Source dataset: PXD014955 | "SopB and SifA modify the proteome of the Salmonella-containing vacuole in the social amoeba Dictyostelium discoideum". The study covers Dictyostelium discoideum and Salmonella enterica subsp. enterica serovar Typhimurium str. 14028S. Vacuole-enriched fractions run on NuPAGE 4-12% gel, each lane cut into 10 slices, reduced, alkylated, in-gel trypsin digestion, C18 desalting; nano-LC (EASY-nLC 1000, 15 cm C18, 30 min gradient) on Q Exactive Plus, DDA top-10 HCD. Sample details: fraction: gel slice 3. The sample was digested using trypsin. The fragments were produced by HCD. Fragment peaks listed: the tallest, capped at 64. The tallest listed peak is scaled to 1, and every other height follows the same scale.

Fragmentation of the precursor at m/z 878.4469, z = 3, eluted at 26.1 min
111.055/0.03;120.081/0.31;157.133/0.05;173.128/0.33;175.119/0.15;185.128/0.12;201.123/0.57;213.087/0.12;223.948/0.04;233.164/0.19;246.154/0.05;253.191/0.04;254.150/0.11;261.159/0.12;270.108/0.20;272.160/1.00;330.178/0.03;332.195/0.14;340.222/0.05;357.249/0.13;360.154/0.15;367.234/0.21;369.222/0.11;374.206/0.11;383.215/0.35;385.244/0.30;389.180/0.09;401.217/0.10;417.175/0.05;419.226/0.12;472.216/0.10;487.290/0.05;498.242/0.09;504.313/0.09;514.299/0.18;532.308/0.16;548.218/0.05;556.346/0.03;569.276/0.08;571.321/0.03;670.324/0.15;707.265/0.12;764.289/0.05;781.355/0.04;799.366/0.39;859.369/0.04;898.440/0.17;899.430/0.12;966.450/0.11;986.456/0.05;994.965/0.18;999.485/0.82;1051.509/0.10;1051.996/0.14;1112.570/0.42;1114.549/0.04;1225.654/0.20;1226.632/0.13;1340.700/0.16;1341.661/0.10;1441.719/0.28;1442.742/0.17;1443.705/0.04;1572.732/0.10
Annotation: 175.119 (y(1)), 246.154 (y(2)), 383.215 (y(3)), 498.242 (y(4)), 569.276 (y(5)), 670.324 (y(6)), 799.366 (y(7)), 898.440 (y(8)), 999.485 (y(9)), 1112.570 (y(10)), 1225.654 (y(11)), 1340.700 (y(12)), 1441.719 (y(13)), 966.450 (y(17)(2+)), 994.965 (y(18)(2+)), 1051.509 (y(19)(2+)), 201.123 (b(2)), 272.160 (b(3)), 385.244 (b(4)), 532.308 (b(5)), 781.355 (y(7)-18), 986.456 (y(18)-17(2+)), 254.150 (b(3)-18), 367.234 (b(4)-18), 514.299 (b(5)-18), 173.128 (a(2)), 357.249 (a(4)), 504.313 (a(5)), 157.133 (internal LA-28), 185.128 (internal LA), 213.087 (internal PD), 233.164 (internal LF-28), 261.159 (internal LF), 270.108 (internal GPD), 332.195 (internal ALF), 360.154 (internal PDF), 417.175 (internal GPDF), 707.265 (internal PDFMTD), 120.081 (immonium F)
Top candidate: SLALFLGPDFMTDLITVETADHAR
Estimated confidence: firm, 99%
Modified residues: none
Matched intensity: 81%
Bonds covered: 19 of 23
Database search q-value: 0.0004
From protein: Major vault protein beta (mvpB, P54659)
Location: 514-537
Species: Dictyostelium discoideum
Observed mass: 2632.319 Da